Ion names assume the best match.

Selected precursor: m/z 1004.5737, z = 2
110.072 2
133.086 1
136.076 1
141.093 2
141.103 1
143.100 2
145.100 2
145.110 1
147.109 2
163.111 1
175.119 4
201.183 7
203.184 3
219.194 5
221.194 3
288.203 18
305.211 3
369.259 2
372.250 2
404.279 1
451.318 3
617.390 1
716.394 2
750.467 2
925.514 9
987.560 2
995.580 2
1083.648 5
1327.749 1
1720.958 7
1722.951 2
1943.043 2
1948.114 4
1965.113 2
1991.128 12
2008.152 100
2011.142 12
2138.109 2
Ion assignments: prec = 2008.152 | y2 = 288.203 | b8 = 925.514 | b12 = 1720.958 | y6 = 1083.648 | y1 = 175.119 | tag ion = 305.211 | b3 = 369.259 | prec-H2O^2 = 995.580
Peptide: LVREIAQDFK[iTRAQ8plex]TDLR
Match probability: 85%
PTMs: an iTRAQ 8-plex tag on K10
Elemental formula: C82[13C]7H150N25[15N]O26
Explained intensity: 65%
Backbone bonds with an ion: 4 of 13
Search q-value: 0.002
Precursor neutral mass: 2007.133 Da
Order not shown by the fragments: L1-R3, E4-D8, F9-D12

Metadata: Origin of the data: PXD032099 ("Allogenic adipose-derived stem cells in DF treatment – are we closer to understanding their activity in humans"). Sample organism: Homo sapiens. Sample conditions: material: wound scraping; clinical group: neuropathic diabetic foot ulcer. Protease: trypsin. Spectra were acquired on Q Exactive. These are deconvoluted peaks, so an ion of higher charge, the precursor included, can appear at its 1+ m/z.